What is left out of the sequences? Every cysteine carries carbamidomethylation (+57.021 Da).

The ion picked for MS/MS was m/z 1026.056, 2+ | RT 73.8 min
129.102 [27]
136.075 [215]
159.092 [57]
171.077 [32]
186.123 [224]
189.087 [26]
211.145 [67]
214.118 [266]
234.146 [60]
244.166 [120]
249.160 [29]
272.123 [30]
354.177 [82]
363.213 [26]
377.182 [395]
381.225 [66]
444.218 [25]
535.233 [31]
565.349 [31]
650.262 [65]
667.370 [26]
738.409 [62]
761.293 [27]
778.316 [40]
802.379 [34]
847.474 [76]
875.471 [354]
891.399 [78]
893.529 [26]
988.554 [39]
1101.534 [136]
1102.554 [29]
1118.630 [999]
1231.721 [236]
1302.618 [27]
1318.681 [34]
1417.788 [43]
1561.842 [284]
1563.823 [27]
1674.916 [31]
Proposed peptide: NVYIGSWLPQQSILAHPK
Est. probability: 0.99
Mods: none | Molecular formula: C96H147N25O25 | Monoisotopic mass: 2050.1000 Da | Intensity explained: 72% | Source protein: UDP-glucuronosyltransferase 1-3 (LOC413043, A0A7M7MKM0) | Protein positions: 345-362 | Order not fixed by the main ion series: N1-V2, G5-S6, P9-Q10, Q11-I13, L14-A15, P17-K18
What each peak is:
mz,ion
1118.630,y10
377.182,b3
1561.842,y14
214.118,b2
1231.721,y11
186.123,a2
136.075,imm. Y
244.166,y2
354.177,PQQ internal
211.145,LP internal
381.225,y3
159.092,imm. W
1417.788,y12
802.379,b7-H2O
1674.916,y15
565.349,y5
129.102,y1-H2O
363.213,y3-H2O
893.529,y8

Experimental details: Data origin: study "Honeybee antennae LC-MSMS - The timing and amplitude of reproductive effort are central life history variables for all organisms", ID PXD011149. The sample under study is from Apis mellifera. The protease used was trypsin. Acquisition instrument: Q Exactive.